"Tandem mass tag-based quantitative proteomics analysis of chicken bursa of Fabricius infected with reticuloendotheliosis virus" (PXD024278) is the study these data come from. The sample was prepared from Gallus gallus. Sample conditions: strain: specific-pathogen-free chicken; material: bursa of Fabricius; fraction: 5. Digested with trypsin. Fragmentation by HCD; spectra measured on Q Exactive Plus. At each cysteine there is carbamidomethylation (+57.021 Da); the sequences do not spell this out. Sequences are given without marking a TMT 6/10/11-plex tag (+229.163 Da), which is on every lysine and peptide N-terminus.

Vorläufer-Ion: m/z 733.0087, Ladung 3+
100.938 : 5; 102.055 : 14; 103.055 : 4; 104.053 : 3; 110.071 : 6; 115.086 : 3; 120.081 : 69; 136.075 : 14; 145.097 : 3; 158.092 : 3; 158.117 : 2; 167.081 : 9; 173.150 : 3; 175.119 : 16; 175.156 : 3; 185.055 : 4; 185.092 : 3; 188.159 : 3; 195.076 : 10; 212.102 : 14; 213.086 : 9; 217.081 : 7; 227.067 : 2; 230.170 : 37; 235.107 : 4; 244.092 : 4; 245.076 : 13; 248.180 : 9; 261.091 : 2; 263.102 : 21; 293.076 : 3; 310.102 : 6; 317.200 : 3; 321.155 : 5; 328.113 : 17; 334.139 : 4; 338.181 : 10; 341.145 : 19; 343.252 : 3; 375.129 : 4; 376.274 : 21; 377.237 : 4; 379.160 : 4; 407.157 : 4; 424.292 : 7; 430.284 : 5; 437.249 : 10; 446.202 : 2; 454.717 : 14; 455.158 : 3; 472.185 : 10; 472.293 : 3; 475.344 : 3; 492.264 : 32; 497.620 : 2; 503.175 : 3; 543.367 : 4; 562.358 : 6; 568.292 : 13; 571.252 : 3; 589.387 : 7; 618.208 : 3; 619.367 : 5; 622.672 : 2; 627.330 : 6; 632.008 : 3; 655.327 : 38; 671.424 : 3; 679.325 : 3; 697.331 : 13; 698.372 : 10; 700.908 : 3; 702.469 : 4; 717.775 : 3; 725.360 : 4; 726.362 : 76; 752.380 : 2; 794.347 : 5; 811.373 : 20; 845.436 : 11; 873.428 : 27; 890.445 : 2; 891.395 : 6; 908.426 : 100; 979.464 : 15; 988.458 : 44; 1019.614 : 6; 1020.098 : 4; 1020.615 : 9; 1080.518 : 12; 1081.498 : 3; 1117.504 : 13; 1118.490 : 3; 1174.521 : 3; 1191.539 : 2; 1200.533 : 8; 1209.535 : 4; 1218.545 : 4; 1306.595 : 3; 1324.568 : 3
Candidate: FDYAFDETAPNEMVYR, 0.99
Elemental formula: C97[13C]4H142N21[15N]O31S
Calculated monoisotopic mass: 2196.0037 Da
Precursor error: +0.3 ppm
Intensity explained: 75%
Neutral mass: 2196.004 Da
Matched peaks:
imm(E) 102.055
imm(M) 104.053
imm(F) 120.081
imm(Y) 136.075
y1-NH3 158.092
y1 175.119
int. PN 212.102
int. DE-CO 217.081
int. DE-H2O 227.067
intact tag 230.170
int. YA 235.107
int. NE 244.092
int. DE 245.076
int. EM 261.091
int. FD 263.102
y2-NH3 321.155
int. AFD 334.139
y2 338.181
int. PNE 341.145
int. NEM 375.129
b1 377.237
y3 437.249
y7-NH3^2 446.202
y7^2 454.717
int. PNEM 472.185
b2 492.264
y4 568.292
int. PNEMV 571.252
a3 627.330
b3 655.327
y5-H2O 679.325
y5 697.331
a4 698.372
b4 726.362
y6-NH3 794.347
y6 811.373
a5 845.436
b5 873.428
y7-NH3 891.395
y7 908.426
y8 979.464
b6 988.458
y9 1080.518
b7 1117.504
y10-H2O 1191.539
b8-H2O 1200.533
b8 1218.545
y11 1324.568